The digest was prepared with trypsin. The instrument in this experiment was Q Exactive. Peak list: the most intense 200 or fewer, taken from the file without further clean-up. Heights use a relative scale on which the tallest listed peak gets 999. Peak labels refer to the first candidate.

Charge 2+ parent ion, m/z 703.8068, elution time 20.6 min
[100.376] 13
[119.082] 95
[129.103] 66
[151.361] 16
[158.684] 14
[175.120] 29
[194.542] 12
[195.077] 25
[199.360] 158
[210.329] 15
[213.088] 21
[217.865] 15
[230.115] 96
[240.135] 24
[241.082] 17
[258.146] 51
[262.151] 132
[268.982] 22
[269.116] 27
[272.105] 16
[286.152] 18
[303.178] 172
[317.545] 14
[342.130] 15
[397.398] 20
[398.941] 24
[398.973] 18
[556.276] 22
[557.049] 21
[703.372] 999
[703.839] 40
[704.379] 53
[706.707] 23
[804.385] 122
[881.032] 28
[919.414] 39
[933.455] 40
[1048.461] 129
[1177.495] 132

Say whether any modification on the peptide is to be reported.
Modifications to report: none.

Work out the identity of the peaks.
175.120: y1, 213.088: b2-NH3, 230.115: b2, 240.135: SAV-H2O internal, 258.146: SAV internal, 286.152: y2-NH3, 303.178: y2, 342.130: b3-NH3, 804.385: y7, 919.414: y8, 1048.461: y9, 1177.495: y10

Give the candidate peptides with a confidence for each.
TQEEDSAVEDQR
Est. probability: 99%
Could also be: n/a

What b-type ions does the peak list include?
b2.